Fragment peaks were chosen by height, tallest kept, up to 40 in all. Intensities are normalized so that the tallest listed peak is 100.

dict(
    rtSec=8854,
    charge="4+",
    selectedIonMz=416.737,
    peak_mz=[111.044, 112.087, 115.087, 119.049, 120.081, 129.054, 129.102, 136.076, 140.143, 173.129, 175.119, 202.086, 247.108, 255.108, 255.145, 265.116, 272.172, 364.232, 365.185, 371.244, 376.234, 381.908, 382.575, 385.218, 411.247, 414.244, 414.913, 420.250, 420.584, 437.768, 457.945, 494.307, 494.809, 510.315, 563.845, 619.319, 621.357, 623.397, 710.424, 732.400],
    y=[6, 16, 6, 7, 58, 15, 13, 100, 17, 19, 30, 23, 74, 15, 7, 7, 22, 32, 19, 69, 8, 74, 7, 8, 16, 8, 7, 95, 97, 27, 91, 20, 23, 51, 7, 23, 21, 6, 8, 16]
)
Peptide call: EYIDRLFSIVRPR, high, 99%
PTMs: none
Molecular formula: C76H122N22O20
Calculated mass: 1662.9206 Da
Matched intensity: 70%
Bond coverage: 8 of 12
Protein's organism: Homo sapiens
Peak assignments:
175.119,y(1)
272.172,y(2)
364.232,y(6)++
437.768,y(7)++
494.307,y(8)++
381.908,y(9)+++
420.250,y(10)+++
457.945,y(11)+++
255.145,y(2)-NH3
411.247,y(3)-NH3
510.315,y(4)-NH3
623.397,y(5)-NH3
710.424,y(6)-NH3
563.845,y(9)-NH3++
621.357,y(10)-NH3++
265.116,a(2)
385.218,int IDR
112.087,imm R-NH3
120.081,imm F
136.076,imm Y
420.584,y(10)+++ M+1
494.809,y(8)++ M+1

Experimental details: The sample derives from Homo sapiens. Sample conditions: material: primary fibroblasts; treatment: interleukin 1-beta; extract: cytoplasmic fraction; method: Q Exactive, data-dependent, label-free. Method used for fragmentation: HCD.